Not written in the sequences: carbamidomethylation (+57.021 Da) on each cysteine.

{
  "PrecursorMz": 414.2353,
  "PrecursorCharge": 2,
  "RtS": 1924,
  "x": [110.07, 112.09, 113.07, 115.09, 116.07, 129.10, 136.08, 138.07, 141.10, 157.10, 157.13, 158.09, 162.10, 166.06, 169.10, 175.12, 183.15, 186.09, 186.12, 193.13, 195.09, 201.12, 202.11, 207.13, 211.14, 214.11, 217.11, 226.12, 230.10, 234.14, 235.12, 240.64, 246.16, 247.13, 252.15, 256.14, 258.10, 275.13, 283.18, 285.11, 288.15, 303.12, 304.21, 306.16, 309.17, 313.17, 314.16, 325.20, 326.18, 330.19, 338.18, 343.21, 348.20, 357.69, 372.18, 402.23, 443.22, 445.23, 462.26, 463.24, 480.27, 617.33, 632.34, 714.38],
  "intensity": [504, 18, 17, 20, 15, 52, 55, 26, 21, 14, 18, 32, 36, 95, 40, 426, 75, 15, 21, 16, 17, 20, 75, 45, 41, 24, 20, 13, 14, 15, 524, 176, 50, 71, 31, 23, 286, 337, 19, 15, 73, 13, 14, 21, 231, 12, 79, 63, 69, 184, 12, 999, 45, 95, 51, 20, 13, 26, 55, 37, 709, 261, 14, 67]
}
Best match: LPHHPAR
Estimated confidence: 99%
Other candidates: none found
Modifications: none
Chemical formula: C37H58N14O8
Calculated mass: 826.4562 Da
Share of listed intensity explained: 81%
Bond coverage: 6 of 6
Source protein: Acid-sensing ion channel 1 (ASIC1, P78348)
Neutral mass: 826.456 Da
Order not shown by the fragments: none
Fragment annotation: 343.21 -> y3, 480.27 -> y4, 235.12 -> int. PH, 110.07 -> Imm-H, 175.12 -> y1, 275.13 -> int. HH, 617.33 -> y5, 309.17 -> y5^2, 330.19 -> b3-H2O, 240.64 -> y4^2, 357.69 -> y6^2, 183.15 -> a2, 247.13 -> int. HH-CO, 326.18 -> y3-NH3, 714.38 -> y6, 325.20 -> y3-H2O, 462.26 -> y4-H2O, 372.18 -> int. PHH, 246.16 -> y2, 348.20 -> b3, 207.13 -> int. PH-CO, 211.14 -> b2, 169.10 -> int. PA, 463.24 -> y4-NH3, 158.09 -> y1-NH3, 306.16 -> int. HPA, 141.10 -> int. PA-CO, 112.09 -> Imm-R-NH3, 193.13 -> b2-H2O, 443.22 -> int. HHPA

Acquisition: organism=Homo sapiens. Fragmented using HCD.